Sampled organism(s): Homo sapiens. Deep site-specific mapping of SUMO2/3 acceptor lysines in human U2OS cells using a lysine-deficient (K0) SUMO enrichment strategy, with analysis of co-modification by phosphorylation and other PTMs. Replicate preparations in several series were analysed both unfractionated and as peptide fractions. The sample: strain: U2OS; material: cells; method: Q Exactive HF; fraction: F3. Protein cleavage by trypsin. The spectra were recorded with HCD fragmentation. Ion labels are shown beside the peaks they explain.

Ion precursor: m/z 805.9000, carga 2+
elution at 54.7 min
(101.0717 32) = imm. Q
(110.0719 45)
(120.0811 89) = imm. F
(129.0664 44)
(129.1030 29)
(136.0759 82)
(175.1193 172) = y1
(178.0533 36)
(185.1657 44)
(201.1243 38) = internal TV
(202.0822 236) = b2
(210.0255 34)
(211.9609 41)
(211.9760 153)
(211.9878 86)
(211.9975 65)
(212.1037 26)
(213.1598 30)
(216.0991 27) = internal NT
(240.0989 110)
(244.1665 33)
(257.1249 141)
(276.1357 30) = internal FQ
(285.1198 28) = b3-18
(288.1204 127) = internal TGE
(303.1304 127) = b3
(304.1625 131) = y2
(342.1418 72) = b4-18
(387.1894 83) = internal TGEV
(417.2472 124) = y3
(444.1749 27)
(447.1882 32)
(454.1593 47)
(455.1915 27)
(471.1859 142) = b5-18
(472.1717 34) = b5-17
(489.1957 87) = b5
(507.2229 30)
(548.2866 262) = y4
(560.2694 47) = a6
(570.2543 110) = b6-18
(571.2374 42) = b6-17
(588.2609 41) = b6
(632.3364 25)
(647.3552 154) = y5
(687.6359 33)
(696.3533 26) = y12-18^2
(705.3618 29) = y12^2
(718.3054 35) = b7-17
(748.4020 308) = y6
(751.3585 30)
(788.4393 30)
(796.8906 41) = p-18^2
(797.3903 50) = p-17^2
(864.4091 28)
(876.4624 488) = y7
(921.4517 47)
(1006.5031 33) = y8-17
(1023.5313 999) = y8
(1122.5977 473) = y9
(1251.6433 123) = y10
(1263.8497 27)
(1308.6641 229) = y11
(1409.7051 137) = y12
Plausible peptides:
1. SNTGEVFQTVMLER - high
Molecular formula: C68H111N19O24S | Monoisotopic mass: 1609.7770 Da | Mass error: +5.2 ppm | Explained intensity: 79% | Bonds covered: 12 of 13 | Source protein: Zinc finger protein 347 (ZNF347, Q96SE7) | Residues: 107-120 | Organism: Homo sapiens